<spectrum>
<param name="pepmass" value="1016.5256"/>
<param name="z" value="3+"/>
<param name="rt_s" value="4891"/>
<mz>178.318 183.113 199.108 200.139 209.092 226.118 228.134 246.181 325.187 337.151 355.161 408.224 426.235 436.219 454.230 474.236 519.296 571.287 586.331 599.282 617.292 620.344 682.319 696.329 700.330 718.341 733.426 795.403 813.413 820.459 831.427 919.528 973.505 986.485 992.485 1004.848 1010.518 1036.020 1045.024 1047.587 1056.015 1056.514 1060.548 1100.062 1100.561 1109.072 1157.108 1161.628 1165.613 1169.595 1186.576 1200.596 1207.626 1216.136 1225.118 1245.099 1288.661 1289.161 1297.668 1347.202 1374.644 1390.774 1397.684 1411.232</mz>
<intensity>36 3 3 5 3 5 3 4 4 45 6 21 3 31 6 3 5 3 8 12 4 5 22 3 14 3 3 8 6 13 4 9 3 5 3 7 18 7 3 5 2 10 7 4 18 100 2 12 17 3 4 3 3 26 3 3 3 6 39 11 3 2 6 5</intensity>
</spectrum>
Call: EPQVYTLPPSREEMTKNQVSLTC[Carbamidomethyl]LVK (0.99)
PTMs: carbamidomethylation on C23
Molecular formula: C132H219N35O43S2
Monoisotopic mass: 3046.5467 Da
Mass error: +2.7 ppm
Backbone bonds with an ion: 17 of 25
Stretches of unproven order: P9-M14, T15-K16, C23-L24, V25-K26
Fragment matches:
199.108: a2
200.139: internal QV-CO
209.092: b2-H2O
226.118: internal PQ
228.134: internal QV
246.181: y2
325.187: internal PQV
337.151: b3-H2O
355.161: b3
426.235: a4
436.219: b4-H2O
454.230: b4
474.236: internal TC[Carbamidomethyl]LV
519.296: y4
599.282: b5-H2O
617.292: b5
620.344: y5
696.329: internal PPSREE
700.330: b6-H2O
718.341: b6
733.426: y6
813.413: b7-H2O
820.459: y7
831.427: b7
919.528: y8
973.505: y25+++
992.485: b17-NH3++
1010.518: parent-H2O+++
1047.587: y9
1056.015: b18-H2O++
1056.514: b18-NH3++
1060.548: y18++
1100.062: y19-H2O++
1100.561: y19-NH3++
1109.072: y19++
1157.108: y20-NH3++
1161.628: y10
1165.613: y20++
1207.626: y21-NH3++
1216.136: y21++
1288.661: y22-H2O++
1289.161: y22-NH3++
1297.668: y22++
1347.202: y23++
1390.774: y12
1411.232: y24++

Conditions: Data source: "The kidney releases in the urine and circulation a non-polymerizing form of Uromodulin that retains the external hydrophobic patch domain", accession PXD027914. Species: Homo sapiens. The sample: method: Orbitrap Fusion Lumos, trypsin digest, EThcD. For digestion, trypsin was used. Fragmentation | HCD.